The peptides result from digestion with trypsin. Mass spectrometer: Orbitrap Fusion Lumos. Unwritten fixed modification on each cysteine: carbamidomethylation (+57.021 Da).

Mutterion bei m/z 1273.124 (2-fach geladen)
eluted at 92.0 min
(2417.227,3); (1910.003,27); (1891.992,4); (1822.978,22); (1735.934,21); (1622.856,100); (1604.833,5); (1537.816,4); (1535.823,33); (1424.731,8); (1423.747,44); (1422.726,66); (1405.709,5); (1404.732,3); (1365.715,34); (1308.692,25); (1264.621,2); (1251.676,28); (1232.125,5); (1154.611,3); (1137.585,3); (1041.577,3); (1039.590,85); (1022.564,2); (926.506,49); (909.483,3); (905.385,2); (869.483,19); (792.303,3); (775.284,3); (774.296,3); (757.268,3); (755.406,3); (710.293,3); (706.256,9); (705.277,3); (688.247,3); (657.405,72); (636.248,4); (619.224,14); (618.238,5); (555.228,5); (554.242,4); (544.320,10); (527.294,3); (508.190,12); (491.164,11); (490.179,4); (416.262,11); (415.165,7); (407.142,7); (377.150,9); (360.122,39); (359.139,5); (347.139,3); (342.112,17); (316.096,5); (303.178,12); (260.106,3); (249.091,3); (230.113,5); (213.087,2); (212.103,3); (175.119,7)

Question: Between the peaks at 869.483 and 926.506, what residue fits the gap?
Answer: Subtraction gives 57.023, which matches the residue mass of glycine (G) (57.021).

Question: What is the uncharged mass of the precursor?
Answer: Computed: 2544.233 Da. Method: (m/z − 1.00728) × 2.

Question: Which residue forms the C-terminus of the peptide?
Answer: The residue is arginine (R).

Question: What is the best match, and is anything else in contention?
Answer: QTM(+15.99)MQSSISLGGGPDLGPDLQLGAR
Conf.: confident, 99%

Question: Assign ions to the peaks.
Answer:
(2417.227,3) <?>; (1910.003,27) <y20>; (1891.992,4) <y20-18>; (1822.978,22) <y19>; (1735.934,21) <y18>; (1622.856,100) <y17>; (1604.833,5) <y17-18>; (1537.816,4) <?>; (1535.823,33) <y16>; (1424.731,8) <?>; (1423.747,44) <?>; (1422.726,66) <y15>; (1405.709,5) <y15-17>; (1404.732,3) <y15-18>; (1365.715,34) <y14>; (1308.692,25) <y13>; (1264.621,2) <prec-17^2>; (1251.676,28) <y12>; (1232.125,5) <?>; (1154.611,3) <y11>; (1137.585,3) <y11-17>; (1041.577,3) <?>; (1039.590,85) <y10>; (1022.564,2) <y10-17>; (926.506,49) <y9>; (909.483,3) <y9-17>; (905.385,2) <b8-18>; (869.483,19) <y8>; (792.303,3) <b7-18>; (775.284,3) <?>; (774.296,3) <?>; (757.268,3) <?>; (755.406,3) <y7-17>; (710.293,3) <?>; (706.256,9) <b6-17>; (705.277,3) <b6-18>; (688.247,3) <?>; (657.405,72) <y6>; (636.248,4) <b5>; (619.224,14) <b5-17>; (618.238,5) <b5-18>; (555.228,5) <?>; (554.242,4) <?>; (544.320,10) <y5>; (527.294,3) <y5-17>; (508.190,12) <b4>; (491.164,11) <b4-17>; (490.179,4) <b4-18>; (416.262,11) <y4>; (415.165,7) <?>; (407.142,7) <internal-M(+15.99)MQ>; (377.150,9) <b3>; (360.122,39) <b3-17>; (359.139,5) <b3-18>; (347.139,3) <internal-MQS>; (342.112,17) <?>; (316.096,5) <?>; (303.178,12) <y3>; (260.106,3) <internal-MQ>; (249.091,3) <internal-TM(+15.99)>; (230.113,5) <b2>; (213.087,2) <b2-17>; (212.103,3) <b2-18>; (175.119,7) <y1>

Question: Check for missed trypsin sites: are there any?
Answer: None were missed.

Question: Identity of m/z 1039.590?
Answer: The ion y10 accounts for m/z 1039.590: the last 10 residues (LGPDLQLGAR), charge 1+.